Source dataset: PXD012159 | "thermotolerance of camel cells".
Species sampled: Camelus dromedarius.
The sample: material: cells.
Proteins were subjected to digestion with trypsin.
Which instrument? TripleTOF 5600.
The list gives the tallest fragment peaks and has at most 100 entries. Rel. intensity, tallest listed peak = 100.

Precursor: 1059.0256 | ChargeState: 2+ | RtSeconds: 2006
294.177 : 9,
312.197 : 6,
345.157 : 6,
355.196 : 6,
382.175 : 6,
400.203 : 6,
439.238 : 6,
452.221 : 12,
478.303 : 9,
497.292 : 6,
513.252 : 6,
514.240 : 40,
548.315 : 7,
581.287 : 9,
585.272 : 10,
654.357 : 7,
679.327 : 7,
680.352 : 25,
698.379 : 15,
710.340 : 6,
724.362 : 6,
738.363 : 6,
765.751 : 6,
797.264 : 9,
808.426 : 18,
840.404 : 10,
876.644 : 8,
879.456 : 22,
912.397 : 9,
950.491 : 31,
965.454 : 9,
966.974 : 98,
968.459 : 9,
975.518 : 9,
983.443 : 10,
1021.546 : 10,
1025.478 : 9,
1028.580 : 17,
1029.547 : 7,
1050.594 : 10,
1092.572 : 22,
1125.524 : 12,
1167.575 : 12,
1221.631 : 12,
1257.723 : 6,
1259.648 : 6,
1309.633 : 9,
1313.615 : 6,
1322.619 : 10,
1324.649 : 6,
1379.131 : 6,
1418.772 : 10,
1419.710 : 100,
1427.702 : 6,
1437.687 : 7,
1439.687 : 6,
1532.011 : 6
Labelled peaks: 294.18 y2+; 581.29 y5+; 680.35 y6+; 808.43 y8+; 879.46 y9+; 950.49 y10+; 1021.55 y11+; 1092.57 y12+; 1221.63 y13+; 1322.62 y14+; 1419.71 y15+; 710.34 y15++; 966.97 y20++; 698.38 b7+; 1025.48 b10+; 1167.58 b12+; 1309.63 b14+; 1437.69 b16+; 478.30 b5-H2O+; 514.24 int PITSD
Shortlist: {"LAPITSDPTEAAAAGAVEASFK": "99%"}
Cleavages seen: 12 of 21 | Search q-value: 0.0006 | From protein: Pyruvate kinase (Cadr_000026320, A0A5N4CF40) | Position in protein: 480-501 | Measured neutral mass: 2116.037 Da